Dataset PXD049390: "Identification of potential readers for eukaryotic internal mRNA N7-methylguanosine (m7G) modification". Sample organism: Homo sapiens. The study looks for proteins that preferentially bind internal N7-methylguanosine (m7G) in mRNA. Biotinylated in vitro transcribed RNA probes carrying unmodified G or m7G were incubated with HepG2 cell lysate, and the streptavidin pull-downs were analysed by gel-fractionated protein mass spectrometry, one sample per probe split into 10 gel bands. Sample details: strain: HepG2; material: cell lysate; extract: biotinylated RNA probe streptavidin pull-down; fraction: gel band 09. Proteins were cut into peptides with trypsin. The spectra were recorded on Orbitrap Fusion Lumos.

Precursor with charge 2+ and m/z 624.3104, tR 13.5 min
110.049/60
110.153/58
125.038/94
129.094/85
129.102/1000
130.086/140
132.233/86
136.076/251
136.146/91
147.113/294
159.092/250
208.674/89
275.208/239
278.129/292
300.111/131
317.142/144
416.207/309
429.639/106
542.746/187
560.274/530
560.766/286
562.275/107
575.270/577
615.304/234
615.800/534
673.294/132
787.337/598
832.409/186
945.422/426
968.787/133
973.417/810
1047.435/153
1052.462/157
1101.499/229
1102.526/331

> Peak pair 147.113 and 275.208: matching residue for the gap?
A residue mass of 128.095, that of lysine (K), matches the observed gap of 128.095.

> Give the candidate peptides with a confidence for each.
C(cam)RVPC(cam)NWKK (0.99)

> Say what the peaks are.
y1-H2O	129.102
y1-NH3	130.086
y1	147.113
Imm-W	159.092
y2	275.208
b2-NH3	300.111
b2	317.142
b3	416.207
b8-NH3++	542.746
precursor-H2O++	615.304
precursor-NH3++	615.800
b5	673.294
b6	787.337
y6	832.409
a7	945.422
b7	973.417
b8	1101.499

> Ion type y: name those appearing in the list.
y1, y2 and y6.